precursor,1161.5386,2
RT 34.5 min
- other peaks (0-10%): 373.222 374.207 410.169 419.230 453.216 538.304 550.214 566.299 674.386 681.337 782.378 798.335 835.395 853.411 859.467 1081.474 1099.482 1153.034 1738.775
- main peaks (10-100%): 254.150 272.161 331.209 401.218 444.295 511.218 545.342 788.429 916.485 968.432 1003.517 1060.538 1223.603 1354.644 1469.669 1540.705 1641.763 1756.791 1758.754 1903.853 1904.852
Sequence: GITFFDTADMYGSGANETLVGR, 99%
Elemental formula: C101H152N26O35S; Precursor mass error: -0.3 ppm; Bond coverage: 17 of 21; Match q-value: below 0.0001; Protein match: Oxidoreductase, aldo/keto reductase family (MXAN_0303, Q1DFJ0)
Ion assignments: b3-H2O at 254.150, b3 at 272.161, y3 at 331.209, b4-H2O at 401.218, int(FFD) at 410.169, b4 at 419.230, y4 at 444.295, int(TFFD) at 511.218, a5 at 538.304, y5 at 545.342, b5 at 566.299, y6 at 674.386, b7 at 782.378, y7 at 788.429, b8-H2O at 835.395, b8 at 853.411, y8 at 859.467, y9 at 916.485, b9 at 968.432, y10 at 1003.517, y11 at 1060.538, b10-H2O at 1081.474, b10 at 1099.482, parent-NH3++ at 1153.034, y12 at 1223.603, y13 at 1354.644, y14 at 1469.669, y15 at 1540.705, y16 at 1641.763, y17-H2O at 1738.775, y17 at 1756.791, y18 at 1903.853, y18 13C at 1904.852

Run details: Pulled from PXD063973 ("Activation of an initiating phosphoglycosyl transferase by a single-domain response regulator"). Sampled organism(s): Myxococcus xanthus DK 1622. Sample conditions: strain: DK1622 background; material: cells. Digestion of the proteins employed trypsin. Which instrument and fragmentation? Orbitrap Exploris 480 and HCD.